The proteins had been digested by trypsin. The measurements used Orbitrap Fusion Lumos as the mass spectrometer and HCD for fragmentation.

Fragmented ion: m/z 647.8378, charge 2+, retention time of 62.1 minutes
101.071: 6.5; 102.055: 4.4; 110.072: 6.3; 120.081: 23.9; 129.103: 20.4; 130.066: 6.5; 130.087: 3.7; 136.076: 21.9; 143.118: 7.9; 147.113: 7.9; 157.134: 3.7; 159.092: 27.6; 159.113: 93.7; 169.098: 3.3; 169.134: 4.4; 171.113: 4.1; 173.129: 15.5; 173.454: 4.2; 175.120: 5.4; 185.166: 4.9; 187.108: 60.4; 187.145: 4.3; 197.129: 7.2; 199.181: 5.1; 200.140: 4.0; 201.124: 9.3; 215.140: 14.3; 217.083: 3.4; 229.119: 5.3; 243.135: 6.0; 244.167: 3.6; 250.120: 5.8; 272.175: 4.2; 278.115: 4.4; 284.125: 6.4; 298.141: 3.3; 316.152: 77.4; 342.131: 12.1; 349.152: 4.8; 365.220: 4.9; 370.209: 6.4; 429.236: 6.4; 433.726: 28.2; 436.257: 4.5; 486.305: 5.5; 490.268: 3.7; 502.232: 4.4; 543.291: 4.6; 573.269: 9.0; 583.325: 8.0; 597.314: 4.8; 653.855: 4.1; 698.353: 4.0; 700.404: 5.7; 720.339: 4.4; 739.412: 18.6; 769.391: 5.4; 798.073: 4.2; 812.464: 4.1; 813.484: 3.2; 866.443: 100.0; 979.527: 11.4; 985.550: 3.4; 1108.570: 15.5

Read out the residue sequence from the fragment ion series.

Since the precursor at m/z 647.8378 has charge 2+, its neutral mass is 1293.661 Da.

y series, read from the C-terminus, beginning at water plus a proton (19.018):
y1 147.113: +128.095 = K
y3 365.220: +218.107 = a gap that may be A + F (this step gives no order)
y4 436.257: +71.037 = A
y5 583.325: +147.068 = F
y6 698.353: +115.028 = D
y7 769.391: +71.038 = A
y8 866.443: +97.052 = P
y9 979.527: +113.084 = L/I
y10 1108.570: +129.043 = E
Going from the last y ion to the whole peptide (MH+): 186.10 = a gap that may be W, or S + V (this step gives no order)

b series, reading in from the N-terminus, initial value a proton (1.007):
b2 187.108: +186.101 = a gap that may be S + V (this step gives no order)
b3 316.152: +129.044 = E
b4 429.236: +113.084 = L/I

Reading, N- to C-terminus: [gap 186.101]ELPADFA[gap 218.107]K (unresolved stretches are given as masses). L = Leu or Ile.

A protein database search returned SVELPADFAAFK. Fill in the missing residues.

186.101: SV, 186.100 by calculation
218.107: AF, 218.106 by calculation
Its calculated mass is 1293.661 Da, and the precursor gives 1293.661.

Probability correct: 99%
Explained peaks: 866.44 = y(8), 159.11 = a(2), 316.15 = b(3), 187.11 = b(2), 433.73 = y(8)(2+), 120.08 = F immonium, 129.10 = y(1)-18, 1108.57 = y(10), 215.14 = internal-EL-28, 979.53 = y(9), 201.12 = internal-VE-28, 573.27 = internal-PADFAA, 583.33 = y(5), 147.11 = y(1), 429.24 = b(4), 284.13 = internal-PAD, 243.14 = internal-EL, 769.39 = y(7), 229.12 = internal-VE, 365.22 = y(3), 436.26 = y(4), 102.06 = E immonium, 502.23 = internal-PADFA, 698.35 = y(6), 130.09 = y(1)-17, 490.27 = y(9)(2+), 169.10 = b(2)-18, 298.14 = b(3)-18